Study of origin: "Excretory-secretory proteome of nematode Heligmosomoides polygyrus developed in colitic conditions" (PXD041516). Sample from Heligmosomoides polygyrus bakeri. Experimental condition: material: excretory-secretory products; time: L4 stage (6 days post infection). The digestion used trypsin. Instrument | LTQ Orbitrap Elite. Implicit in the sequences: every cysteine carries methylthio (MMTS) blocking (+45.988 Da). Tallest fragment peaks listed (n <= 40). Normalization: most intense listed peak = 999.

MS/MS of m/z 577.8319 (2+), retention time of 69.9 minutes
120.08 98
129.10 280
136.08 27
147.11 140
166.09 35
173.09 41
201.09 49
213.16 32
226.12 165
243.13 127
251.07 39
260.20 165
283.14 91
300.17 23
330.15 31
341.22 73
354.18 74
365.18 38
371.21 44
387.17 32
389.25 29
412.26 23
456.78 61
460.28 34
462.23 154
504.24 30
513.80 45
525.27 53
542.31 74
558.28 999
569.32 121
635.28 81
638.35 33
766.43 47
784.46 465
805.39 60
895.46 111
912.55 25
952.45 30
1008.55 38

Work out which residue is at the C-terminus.
Lysine, written K.

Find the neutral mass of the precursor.
1153.649 Da, obtained as 2 × (m/z − 1.00728).

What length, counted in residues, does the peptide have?
The peptide is 11 residues long.

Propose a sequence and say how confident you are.
AGNKPNLAELK
How sure: near certain

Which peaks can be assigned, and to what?
147.11 y1
173.09 int AE-CO
201.09 int AE
226.12 b5-NH3^2+
260.20 y2
283.14 b6-NH3^2+
300.17 int GNK
354.18 b4-NH3
371.21 b4
456.78 y8^2+
460.28 y4
513.80 y9^2+
525.27 int PNLAE
542.31 y10^2+
569.32 p-NH3^2+
638.35 int PNLAEL
766.43 b8
784.46 y7
895.46 b9
912.55 y8
1008.55 b10